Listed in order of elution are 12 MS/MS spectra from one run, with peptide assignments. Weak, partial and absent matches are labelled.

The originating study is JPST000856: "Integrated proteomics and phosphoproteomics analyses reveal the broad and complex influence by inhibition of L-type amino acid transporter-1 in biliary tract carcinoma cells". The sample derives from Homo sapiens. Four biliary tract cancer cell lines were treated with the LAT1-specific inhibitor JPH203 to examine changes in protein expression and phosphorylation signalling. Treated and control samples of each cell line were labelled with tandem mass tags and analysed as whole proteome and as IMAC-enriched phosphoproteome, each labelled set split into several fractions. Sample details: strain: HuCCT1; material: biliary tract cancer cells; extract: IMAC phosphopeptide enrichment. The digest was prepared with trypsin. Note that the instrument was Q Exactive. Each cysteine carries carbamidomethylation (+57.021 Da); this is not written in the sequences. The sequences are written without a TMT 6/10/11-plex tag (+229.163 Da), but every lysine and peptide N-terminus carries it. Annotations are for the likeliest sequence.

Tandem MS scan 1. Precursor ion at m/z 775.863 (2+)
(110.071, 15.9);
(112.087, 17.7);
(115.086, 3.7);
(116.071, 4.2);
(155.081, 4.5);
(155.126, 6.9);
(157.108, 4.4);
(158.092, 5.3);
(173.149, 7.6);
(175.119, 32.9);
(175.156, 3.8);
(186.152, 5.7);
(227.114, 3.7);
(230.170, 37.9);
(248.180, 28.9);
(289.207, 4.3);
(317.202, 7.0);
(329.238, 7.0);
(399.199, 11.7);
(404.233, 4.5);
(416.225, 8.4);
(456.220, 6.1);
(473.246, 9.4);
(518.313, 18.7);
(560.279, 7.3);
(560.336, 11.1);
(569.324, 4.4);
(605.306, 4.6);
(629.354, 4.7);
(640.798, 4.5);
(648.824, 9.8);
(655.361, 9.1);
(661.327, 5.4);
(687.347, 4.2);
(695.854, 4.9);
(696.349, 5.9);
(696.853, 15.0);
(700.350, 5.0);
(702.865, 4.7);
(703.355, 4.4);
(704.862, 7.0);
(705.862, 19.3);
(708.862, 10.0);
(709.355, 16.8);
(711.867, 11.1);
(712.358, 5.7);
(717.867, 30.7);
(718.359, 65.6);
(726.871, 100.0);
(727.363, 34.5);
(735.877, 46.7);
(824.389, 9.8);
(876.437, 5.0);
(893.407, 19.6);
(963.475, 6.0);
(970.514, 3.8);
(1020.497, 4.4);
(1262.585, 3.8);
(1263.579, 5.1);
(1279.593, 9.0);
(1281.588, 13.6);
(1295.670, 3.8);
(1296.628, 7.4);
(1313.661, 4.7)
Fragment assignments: {"y1": 175.119, "y4": 416.225, "y5": 473.246, "y6": 560.279, "y7": 661.327, "y8": 824.389, "b1": 317.202, "b2": 404.233, "b3": 560.336, "y1-H2O": 157.108, "y1-NH3": 158.092, "y4-NH3": 399.199, "y5-NH3": 456.220, "y9-H3PO4": 893.407, "b4-H3PO4": 629.354, "a1": 289.207, "p-H3PO4++": 726.871, "Imm-R-NH3": 112.087, "tag ion": 230.170}
Top hit: SSRS[+79.9663]YTSGPGSR, 0.99
Modifications: phosphorylation on S4 | Intensity explained: 38% | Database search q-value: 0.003 | Taxon: Homo sapiens

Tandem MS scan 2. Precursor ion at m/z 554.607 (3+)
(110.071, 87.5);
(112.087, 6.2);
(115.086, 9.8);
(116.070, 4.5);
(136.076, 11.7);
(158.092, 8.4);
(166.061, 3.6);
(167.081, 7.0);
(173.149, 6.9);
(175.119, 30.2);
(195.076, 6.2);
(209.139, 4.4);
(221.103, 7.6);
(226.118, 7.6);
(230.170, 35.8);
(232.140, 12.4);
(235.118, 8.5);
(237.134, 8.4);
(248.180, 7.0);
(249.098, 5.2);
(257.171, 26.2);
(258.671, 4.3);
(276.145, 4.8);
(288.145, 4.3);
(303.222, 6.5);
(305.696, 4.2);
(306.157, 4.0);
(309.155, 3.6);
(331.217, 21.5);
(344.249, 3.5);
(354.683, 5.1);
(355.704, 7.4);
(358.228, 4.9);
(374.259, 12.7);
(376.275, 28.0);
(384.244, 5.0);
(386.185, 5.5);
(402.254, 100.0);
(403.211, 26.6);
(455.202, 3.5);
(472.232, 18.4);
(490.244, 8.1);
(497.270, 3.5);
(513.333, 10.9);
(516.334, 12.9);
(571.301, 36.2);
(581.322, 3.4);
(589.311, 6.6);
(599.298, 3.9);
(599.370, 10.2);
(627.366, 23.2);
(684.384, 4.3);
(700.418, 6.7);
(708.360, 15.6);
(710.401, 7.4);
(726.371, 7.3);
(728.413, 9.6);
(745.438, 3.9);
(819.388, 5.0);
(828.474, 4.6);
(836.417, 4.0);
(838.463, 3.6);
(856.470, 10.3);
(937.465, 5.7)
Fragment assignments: {"y1": 175.119, "y2": 306.157, "y3": 403.211, "b1": 331.217, "b2": 402.254, "b4": 627.366, "b5": 728.413, "b6": 856.470, "b7++": 497.270, "y1-NH3": 158.092, "y3-NH3": 386.185, "y4-H3PO4": 472.232, "y5-H3PO4": 571.301, "y6-H3PO4": 708.360, "y6-H3PO4++": 354.683, "y7-H3PO4": 836.417, "y8-H3PO4": 937.465, "b2-H2O": 384.244, "b5-H2O": 710.401, "b6-H2O": 838.463, "a1": 303.222, "a2": 374.259, "a4": 599.370, "a5": 700.418, "a6": 828.474, "int. HV-CO": 209.139, "int. PQ": 226.118, "int. HV": 237.134, "Imm-H": 110.071, "Imm-R-NH3": 112.087, "tag ion": 230.170}
Top hit: TAPQTQHVS[+79.9663]PMR, 0.99
Modifications: phosphorylation on S9 | Intensity explained: 68% | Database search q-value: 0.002 | Taxon: Homo sapiens

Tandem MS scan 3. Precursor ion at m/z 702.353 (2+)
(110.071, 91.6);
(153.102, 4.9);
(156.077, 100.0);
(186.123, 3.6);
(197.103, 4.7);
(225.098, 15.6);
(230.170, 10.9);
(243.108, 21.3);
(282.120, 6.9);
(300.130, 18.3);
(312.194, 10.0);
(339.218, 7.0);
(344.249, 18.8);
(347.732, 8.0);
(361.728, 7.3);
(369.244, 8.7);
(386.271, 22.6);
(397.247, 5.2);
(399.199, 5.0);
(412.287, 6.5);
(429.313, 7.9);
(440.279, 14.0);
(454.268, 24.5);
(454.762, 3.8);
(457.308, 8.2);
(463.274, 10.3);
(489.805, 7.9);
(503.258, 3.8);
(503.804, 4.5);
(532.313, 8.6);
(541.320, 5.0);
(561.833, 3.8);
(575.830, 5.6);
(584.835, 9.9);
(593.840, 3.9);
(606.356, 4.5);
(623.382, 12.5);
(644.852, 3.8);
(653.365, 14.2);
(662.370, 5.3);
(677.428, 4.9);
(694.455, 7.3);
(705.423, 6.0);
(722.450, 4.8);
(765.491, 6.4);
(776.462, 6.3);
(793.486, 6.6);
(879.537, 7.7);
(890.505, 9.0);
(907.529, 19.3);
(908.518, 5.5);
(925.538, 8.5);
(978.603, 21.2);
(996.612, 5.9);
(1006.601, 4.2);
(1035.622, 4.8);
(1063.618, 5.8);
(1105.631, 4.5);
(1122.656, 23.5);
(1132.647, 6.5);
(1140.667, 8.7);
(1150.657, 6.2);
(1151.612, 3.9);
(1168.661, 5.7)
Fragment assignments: {"y1": 156.077, "y2": 243.108, "y3": 300.130, "y4": 399.199, "b1": 386.271, "b2": 457.308, "b7++": 503.258, "y2-H2O": 225.098, "y3-H2O": 282.120, "b2-NH3": 440.279, "b4-H3PO4": 623.382, "b5-H3PO4": 722.450, "b5-H3PO4++": 361.728, "b6-H3PO4": 793.486, "b6-H3PO4++": 397.247, "b7-H3PO4": 907.529, "b7-H3PO4++": 454.268, "b8-H3PO4": 1006.601, "b8-H3PO4++": 503.804, "b9-H3PO4": 1063.618, "b9-H3PO4++": 532.313, "b10-H3PO4": 1150.657, "b10-H3PO4++": 575.830, "a2": 429.313, "p-H3PO4++": 653.365, "Imm-H": 110.071, "tag ion": 230.170}
Top hit: RAPS[+79.9663]VANVGSH, 0.99
Modifications: phosphorylation on S4 | Intensity explained: 62% | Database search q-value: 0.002 | Taxon: Homo sapiens

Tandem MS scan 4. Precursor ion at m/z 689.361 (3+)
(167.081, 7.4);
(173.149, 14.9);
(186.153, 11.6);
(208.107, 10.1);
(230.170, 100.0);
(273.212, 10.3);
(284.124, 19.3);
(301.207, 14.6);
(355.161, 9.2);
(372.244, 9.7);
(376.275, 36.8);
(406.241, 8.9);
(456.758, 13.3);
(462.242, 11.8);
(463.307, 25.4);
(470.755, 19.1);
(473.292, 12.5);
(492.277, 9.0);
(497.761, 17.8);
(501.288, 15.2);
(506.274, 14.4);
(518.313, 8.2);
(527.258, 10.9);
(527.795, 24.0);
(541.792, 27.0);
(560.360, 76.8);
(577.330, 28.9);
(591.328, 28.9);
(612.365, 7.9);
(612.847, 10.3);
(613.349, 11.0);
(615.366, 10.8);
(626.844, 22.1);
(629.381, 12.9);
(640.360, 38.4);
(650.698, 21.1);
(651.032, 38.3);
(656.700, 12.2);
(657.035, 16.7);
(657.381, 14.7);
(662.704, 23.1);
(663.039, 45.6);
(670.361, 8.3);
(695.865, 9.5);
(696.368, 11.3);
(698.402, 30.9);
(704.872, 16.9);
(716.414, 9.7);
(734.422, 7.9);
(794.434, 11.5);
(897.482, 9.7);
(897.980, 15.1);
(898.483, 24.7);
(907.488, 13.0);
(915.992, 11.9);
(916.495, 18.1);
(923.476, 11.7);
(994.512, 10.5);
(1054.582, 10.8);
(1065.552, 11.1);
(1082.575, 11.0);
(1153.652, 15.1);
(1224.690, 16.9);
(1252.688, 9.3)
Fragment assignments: {"y1": 376.275, "y2": 463.307, "y3": 560.360, "b1": 301.207, "b2": 372.244, "b3": 501.288, "b4": 657.381, "b7++": 470.755, "b8++": 506.274, "b9": 1082.575, "b9++": 541.792, "b10++": 591.328, "b11": 1252.688, "b11++": 626.844, "b12++": 670.361, "y4-H3PO4": 629.381, "y5-H3PO4": 716.414, "b4-NH3": 640.360, "b6-NH3": 794.434, "b7-NH3": 923.476, "b7-NH3++": 462.242, "b8-NH3": 994.512, "b8-NH3++": 497.761, "b9-NH3": 1065.552, "b13-H3PO4++": 704.872, "a1": 273.212, "a3": 473.292, "a9": 1054.582, "a11": 1224.690, "p-H3PO4+++": 656.700, "int. PGE": 284.124, "int. PGEA": 355.161, "tag ion": 230.170, "p-H3PO4+++ isotope": 657.035}
Top hit: AAERPGEAAVASS[+79.9663]PSK, 0.98
Modifications: phosphorylation on S13 | Intensity explained: 59% | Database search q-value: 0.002 | Taxon: Homo sapiens

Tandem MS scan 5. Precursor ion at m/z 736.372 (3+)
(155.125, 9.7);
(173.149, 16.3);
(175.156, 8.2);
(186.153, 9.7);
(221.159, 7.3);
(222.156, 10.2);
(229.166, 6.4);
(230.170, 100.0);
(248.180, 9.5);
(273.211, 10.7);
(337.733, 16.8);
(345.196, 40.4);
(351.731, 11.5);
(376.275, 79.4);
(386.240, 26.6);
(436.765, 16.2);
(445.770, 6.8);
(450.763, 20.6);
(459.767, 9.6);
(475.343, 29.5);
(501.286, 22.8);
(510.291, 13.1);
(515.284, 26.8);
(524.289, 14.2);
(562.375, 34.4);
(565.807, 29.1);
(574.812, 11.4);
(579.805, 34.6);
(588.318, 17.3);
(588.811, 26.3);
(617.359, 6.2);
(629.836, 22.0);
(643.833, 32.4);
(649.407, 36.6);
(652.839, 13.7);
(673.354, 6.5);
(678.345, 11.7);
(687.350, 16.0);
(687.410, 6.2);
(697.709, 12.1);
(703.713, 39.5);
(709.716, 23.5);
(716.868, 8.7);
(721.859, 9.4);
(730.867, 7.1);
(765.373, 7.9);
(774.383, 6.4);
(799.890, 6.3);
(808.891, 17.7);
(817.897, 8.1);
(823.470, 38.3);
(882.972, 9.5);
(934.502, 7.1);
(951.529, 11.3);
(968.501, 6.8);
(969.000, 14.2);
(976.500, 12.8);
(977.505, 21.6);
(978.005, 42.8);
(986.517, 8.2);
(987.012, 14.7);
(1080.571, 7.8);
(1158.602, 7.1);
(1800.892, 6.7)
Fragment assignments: {"y1": 376.275, "y2": 475.343, "y3": 562.375, "y4": 649.407, "y6": 823.470, "y7": 951.529, "y8": 1080.571, "b1": 345.196, "b2++": 351.731, "y7-NH3": 934.502, "y12-H3PO4++": 882.972, "b3-H3PO4++": 386.240, "b4-H3PO4++": 450.763, "b5-H3PO4++": 515.284, "b6-H3PO4": 1158.602, "b6-H3PO4++": 579.805, "b7-H3PO4++": 643.833, "b8-H3PO4++": 687.350, "b9-H3PO4++": 730.867, "b10-H3PO4++": 774.383, "b11-H3PO4++": 817.897, "p-H3PO4+++": 703.713, "tag ion": 230.170}
Top hit: DKS[+79.9663]EEEQSSSSVK, 0.99
Modifications: phosphorylation on S3 | Intensity explained: 53% | Taxon: Homo sapiens

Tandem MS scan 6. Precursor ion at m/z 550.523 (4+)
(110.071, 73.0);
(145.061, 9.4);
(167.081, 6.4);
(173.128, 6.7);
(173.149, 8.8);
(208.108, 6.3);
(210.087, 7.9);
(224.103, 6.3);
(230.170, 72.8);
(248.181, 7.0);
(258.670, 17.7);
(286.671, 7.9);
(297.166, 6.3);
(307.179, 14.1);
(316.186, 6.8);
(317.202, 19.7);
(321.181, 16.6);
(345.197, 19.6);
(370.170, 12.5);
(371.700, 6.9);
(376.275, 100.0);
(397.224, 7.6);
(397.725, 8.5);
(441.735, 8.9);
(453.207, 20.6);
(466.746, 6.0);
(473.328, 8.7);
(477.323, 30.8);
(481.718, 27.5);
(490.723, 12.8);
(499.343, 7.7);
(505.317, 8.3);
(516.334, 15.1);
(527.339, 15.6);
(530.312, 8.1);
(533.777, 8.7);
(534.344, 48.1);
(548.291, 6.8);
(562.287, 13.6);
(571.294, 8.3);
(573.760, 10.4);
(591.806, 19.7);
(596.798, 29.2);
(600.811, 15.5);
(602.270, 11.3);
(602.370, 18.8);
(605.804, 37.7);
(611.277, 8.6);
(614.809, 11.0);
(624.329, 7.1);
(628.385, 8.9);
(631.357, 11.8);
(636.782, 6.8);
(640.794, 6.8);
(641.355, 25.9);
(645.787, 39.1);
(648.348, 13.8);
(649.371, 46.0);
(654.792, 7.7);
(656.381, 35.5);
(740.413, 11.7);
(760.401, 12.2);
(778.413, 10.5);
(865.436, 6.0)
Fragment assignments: {"y1": 376.275, "y2": 477.323, "y3": 534.344, "y4": 649.371, "y5": 778.413, "b1": 345.197, "b3++": 286.671, "b4++": 370.170, "b7++": 490.723, "b10++": 611.277, "b11++": 654.792, "y3-H2O": 516.334, "y3-H2O++": 258.670, "y4-H2O": 631.357, "y4-H2O++": 316.186, "y5-H2O": 760.401, "b4-H3PO4": 641.355, "b4-H3PO4++": 321.181, "b6-H2O++": 453.207, "b7-H3PO4++": 441.735, "b7-H2O++": 481.718, "b9-H3PO4++": 533.777, "b9-H2O++": 573.760, "b10-H3PO4++": 562.287, "b10-H2O++": 602.270, "b11-H3PO4++": 605.804, "b11-H2O++": 645.787, "a1": 317.202, "int. SG": 145.061, "tag ion": 230.170}
Top hit: DARS[+79.9663]PSGPSGSLEN[+0.9840]GTK, 0.90
Modifications: phosphorylation on S4 and deamidation on N14 | Intensity explained: 62% | Taxon: Homo sapiens

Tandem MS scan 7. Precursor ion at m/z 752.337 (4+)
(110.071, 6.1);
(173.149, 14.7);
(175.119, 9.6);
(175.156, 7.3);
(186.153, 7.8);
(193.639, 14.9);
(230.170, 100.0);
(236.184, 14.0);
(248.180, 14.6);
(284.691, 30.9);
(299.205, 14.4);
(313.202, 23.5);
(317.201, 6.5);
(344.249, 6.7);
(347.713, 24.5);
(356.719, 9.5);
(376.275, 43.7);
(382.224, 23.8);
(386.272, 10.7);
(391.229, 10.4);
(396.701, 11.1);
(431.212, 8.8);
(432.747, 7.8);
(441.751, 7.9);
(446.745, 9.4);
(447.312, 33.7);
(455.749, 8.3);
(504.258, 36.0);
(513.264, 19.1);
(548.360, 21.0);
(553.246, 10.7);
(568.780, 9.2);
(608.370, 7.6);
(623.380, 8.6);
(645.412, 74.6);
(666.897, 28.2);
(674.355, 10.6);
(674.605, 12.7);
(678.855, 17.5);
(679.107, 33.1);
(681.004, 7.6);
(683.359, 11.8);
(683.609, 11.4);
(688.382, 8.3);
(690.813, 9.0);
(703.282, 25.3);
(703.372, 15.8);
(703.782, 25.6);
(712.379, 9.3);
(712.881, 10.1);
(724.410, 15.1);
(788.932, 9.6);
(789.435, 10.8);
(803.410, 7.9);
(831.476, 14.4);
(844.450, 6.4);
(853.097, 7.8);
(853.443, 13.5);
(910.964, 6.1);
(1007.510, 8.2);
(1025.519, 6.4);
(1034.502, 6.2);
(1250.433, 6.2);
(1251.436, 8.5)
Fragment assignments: {"y1": 376.275, "y2": 447.312, "y3": 548.360, "y4": 645.412, "y6": 831.476, "y8++": 623.380, "y9++": 666.897, "y10++": 724.410, "y11++": 788.932, "y13++": 910.964, "b1": 386.272, "b1++": 193.639, "y12-H2O++": 844.450, "b3-H3PO4++": 284.691, "b4-H3PO4++": 313.202, "b5-H3PO4++": 396.701, "tag ion": 230.170, "y11++ isotope": 789.435}
Top hit: RLS[+79.9663]GS[+79.9663]S[+79.9663]EDEEDSGKGEPTAK, 0.98
Modifications: phosphorylation on S3, phosphorylation on S5 and phosphorylation on S6 | Intensity explained: 45% | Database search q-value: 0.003 | Taxon: Homo sapiens

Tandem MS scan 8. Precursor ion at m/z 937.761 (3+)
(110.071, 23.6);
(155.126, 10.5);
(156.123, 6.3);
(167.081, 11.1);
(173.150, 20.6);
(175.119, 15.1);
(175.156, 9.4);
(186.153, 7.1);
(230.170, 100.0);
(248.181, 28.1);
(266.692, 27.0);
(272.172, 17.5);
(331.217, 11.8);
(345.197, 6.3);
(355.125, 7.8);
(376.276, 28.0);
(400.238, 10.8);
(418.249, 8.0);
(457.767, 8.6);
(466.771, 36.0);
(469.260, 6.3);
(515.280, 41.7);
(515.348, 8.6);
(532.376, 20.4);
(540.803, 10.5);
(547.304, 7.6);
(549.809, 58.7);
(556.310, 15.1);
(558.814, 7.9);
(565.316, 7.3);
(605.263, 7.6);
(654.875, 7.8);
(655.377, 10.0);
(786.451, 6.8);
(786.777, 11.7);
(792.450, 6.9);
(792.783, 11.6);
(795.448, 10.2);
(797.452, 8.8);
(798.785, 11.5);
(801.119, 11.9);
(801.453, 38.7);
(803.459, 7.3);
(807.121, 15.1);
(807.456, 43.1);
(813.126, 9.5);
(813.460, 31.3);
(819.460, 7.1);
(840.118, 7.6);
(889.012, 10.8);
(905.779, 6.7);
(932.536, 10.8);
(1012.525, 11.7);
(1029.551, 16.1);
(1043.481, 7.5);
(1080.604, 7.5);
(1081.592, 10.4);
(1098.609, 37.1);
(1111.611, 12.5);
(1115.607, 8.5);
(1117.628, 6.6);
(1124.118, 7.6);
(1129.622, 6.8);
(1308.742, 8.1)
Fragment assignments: {"y1": 376.276, "y2": 532.376, "y2++": 266.692, "y6": 932.536, "y6++": 466.771, "b1": 331.217, "b2": 418.249, "y2-NH3": 515.348, "y6-H2O++": 457.767, "y8-H3PO4": 1098.609, "y8-H3PO4++": 549.809, "y10-H3PO4": 1308.742, "y10-H3PO4++": 654.875, "b2-H2O": 400.238, "tag ion": 230.170, "y10-H3PO4++ isotope": 655.377}
Top hit: TSS[+79.9663]KES[+79.9663]S[+79.9663]PIPS[+79.9663]PTSDRK, 0.45 / TS[+79.9663]SKES[+79.9663]S[+79.9663]PIPS[+79.9663]PTSDRK, 0.15 / TS[+79.9663]S[+79.9663]KESS[+79.9663]PIPS[+79.9663]PTSDRK, 0.10
Same sequence; the site is what is uncertain.

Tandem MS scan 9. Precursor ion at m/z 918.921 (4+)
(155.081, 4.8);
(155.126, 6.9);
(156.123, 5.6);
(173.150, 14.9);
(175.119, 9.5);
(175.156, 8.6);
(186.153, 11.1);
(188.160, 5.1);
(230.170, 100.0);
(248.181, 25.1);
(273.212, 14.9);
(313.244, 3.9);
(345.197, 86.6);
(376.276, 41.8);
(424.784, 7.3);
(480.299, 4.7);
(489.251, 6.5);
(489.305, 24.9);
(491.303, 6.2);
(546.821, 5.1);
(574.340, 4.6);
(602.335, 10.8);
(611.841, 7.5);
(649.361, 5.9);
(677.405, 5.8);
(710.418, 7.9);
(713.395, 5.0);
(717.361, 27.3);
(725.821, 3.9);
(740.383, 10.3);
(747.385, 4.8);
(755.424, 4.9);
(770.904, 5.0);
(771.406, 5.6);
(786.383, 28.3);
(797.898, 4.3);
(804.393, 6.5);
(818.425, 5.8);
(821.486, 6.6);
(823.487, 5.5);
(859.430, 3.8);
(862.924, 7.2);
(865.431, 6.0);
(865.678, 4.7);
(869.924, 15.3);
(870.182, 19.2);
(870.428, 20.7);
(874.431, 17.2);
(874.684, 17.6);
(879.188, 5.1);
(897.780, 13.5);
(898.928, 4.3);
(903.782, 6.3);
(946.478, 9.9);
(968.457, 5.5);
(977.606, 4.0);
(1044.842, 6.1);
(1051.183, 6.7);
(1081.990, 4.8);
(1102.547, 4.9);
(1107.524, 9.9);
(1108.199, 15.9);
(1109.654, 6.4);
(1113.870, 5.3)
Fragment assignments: {"y1": 376.276, "y2": 491.303, "y3++": 424.784, "y4": 977.606, "y4++": 489.305, "y5++": 546.821, "y8++": 740.383, "y9++": 797.898, "b1": 345.197, "y4-H2O++": 480.299, "y6-H2O++": 602.335, "y12-H2O++": 968.457, "int. DEKD": 717.361, "int. PGKQD": 755.424, "tag ion": 230.170}
Top hit: N[+0.9840]GS[+79.9663]LDS[+79.9663]PGKQDTEEDEEEDEKDK as its M+1 isotope, 0.85
Modifications: deamidation on N1, phosphorylation on S3 and phosphorylation on S6 | Intensity explained: 44% | Taxon: Homo sapiens

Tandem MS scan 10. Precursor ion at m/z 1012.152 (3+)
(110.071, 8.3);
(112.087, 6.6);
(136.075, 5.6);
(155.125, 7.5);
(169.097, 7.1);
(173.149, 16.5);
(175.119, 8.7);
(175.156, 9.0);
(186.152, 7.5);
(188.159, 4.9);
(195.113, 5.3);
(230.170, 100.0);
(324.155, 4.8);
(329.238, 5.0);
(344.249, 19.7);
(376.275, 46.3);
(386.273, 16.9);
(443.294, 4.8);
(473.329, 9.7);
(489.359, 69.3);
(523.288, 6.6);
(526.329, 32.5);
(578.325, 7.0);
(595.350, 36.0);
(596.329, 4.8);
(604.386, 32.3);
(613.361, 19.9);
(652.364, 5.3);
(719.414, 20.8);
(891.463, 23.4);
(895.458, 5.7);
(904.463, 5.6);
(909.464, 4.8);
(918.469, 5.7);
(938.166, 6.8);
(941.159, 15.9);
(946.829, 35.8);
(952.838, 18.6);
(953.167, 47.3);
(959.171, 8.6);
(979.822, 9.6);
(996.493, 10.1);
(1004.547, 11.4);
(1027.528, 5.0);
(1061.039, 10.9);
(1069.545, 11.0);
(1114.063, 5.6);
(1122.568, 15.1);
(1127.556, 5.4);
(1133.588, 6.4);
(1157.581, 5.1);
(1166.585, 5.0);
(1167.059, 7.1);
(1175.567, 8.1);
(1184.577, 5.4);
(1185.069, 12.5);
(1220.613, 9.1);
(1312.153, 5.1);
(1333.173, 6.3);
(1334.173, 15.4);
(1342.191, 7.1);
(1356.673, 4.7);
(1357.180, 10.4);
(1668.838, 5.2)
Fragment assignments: {"y1": 376.275, "y2": 489.359, "y3": 604.386, "y4": 719.414, "y6": 891.463, "y7": 1004.547, "b1": 386.273, "b2": 443.294, "b3-H2O": 526.329, "b4-H3PO4": 613.361, "b11-H3PO4++": 652.364, "int. PPE": 324.155, "Imm-R-NH3": 112.087, "Imm-Y": 136.075, "tag ion": 230.170}
Top hit: RGTS[+79.9663]PRPPEGGLGYS[+79.9663]QLGDDDLK as its M+1 isotope, 0.40 / RGTS[+79.9663]PRPPEGGLGY[+79.9663]SQLGDDDLK as its M+1 isotope, 0.25 / RGT[+79.9663]SPRPPEGGLGYS[+79.9663]QLGDDDLK as its M+1 isotope, 0.05 / RGTSPRPPEGGLGY[+79.9663]S[+79.9663]QLGDDDLK as its M+1 isotope, 0.05
Same sequence; the site is what is uncertain.

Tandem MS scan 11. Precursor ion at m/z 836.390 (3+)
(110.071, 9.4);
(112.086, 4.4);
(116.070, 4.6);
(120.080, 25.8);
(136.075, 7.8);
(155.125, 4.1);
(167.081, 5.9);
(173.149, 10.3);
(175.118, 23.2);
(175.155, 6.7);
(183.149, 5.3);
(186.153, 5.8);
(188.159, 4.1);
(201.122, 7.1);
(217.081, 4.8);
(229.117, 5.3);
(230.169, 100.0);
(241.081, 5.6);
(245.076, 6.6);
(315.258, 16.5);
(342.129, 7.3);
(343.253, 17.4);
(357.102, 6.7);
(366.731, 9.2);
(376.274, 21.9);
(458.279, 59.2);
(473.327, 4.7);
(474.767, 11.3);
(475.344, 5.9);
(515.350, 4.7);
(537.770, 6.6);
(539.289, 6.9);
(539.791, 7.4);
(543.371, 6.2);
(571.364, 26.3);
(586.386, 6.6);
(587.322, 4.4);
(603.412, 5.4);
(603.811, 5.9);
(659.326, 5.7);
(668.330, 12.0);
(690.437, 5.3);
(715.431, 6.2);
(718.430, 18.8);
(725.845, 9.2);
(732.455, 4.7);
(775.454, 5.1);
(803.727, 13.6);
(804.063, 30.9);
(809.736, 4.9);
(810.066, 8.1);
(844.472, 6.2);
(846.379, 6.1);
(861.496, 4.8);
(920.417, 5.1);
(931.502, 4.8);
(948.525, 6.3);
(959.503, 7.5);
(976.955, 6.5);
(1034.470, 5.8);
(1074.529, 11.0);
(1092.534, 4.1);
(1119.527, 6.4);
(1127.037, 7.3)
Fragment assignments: {"y1": 175.118, "y3": 603.412, "y4": 732.455, "y4++": 366.731, "y5": 861.496, "y6": 948.525, "y6++": 474.767, "y7++": 539.289, "y8++": 603.811, "y9++": 668.330, "y10++": 725.845, "b1": 343.253, "b2": 458.279, "b3": 571.364, "b4": 718.430, "b5": 775.454, "y2-NH3": 515.350, "y3-NH3": 586.386, "y4-NH3": 715.431, "y6-NH3": 931.502, "y9-H2O++": 659.326, "y13-H3PO4++": 846.379, "b6-H3PO4": 844.472, "b7-H3PO4": 959.503, "b8-H3PO4": 1074.529, "a1": 315.258, "a3": 543.371, "a4": 690.437, "p-H3PO4+++": 803.727, "int. DL-CO": 201.122, "int. ES": 217.081, "int. DL": 229.117, "int. DE": 245.076, "Imm-R-NH3": 112.086, "Imm-F": 120.080, "tag ion": 230.169, "y7++ isotope": 539.791, "p-H3PO4+++ isotope": 804.063}
Top hit: IDLFGS[+79.9663]DDEEESEEAKR, 0.99
Modifications: phosphorylation on S6 | Intensity explained: 75% | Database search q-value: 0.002 | Taxon: Homo sapiens

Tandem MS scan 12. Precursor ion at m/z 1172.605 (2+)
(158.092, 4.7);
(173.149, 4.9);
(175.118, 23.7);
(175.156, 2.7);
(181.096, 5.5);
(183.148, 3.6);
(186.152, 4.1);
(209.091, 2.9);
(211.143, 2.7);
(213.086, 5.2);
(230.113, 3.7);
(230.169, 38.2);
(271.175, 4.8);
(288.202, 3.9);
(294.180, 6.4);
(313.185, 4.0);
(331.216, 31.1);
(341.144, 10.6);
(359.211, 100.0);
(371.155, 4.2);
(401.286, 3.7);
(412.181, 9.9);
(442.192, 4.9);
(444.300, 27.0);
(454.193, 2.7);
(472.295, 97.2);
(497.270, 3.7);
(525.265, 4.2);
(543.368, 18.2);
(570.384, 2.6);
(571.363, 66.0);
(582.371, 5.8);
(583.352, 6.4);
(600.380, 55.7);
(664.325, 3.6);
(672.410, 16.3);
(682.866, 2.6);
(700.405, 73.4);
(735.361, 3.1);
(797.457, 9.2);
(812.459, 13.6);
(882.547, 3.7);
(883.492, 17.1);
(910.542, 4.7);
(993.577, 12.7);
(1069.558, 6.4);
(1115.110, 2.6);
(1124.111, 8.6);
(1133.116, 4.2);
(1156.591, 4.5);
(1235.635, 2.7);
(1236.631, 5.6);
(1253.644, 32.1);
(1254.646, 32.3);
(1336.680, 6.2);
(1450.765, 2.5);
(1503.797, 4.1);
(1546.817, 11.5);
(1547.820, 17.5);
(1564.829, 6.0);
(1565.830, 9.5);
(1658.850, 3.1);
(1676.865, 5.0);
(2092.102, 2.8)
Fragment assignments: {"y1": 175.118, "y2": 288.202, "y3": 401.286, "y5": 600.380, "y7": 812.459, "y8": 883.492, "y10": 1069.558, "b1": 359.211, "b2": 472.295, "b3": 571.363, "b4": 700.405, "b5": 797.457, "b6": 910.542, "y1-NH3": 158.092, "y2-NH3": 271.175, "y5-NH3": 583.352, "y12-H3PO4": 1235.635, "y13-H3PO4": 1336.680, "y15-H3PO4": 1546.817, "b7-H2O": 993.577, "a1": 331.216, "a2": 444.300, "a3": 543.368, "a4": 672.410, "a6": 882.547, "int. PL-CO": 183.148, "int. PL": 211.143, "int. PN[+0.9840]": 213.086, "int. QAL": 313.185, "int. PN[+0.9840]Q": 341.144, "int. APN[+0.9840]Q": 412.181, "int. PN[+0.9840]QAL": 525.265, "tag ion": 230.169, "y15-H3PO4 isotope": 1547.820}
Top hit: ELVEPLTPS[+79.9663]GEAPN[+0.9840]QALLR, 0.90
Modifications: phosphorylation on S9 and deamidation on N14 | Intensity explained: 79% | Taxon: Homo sapiens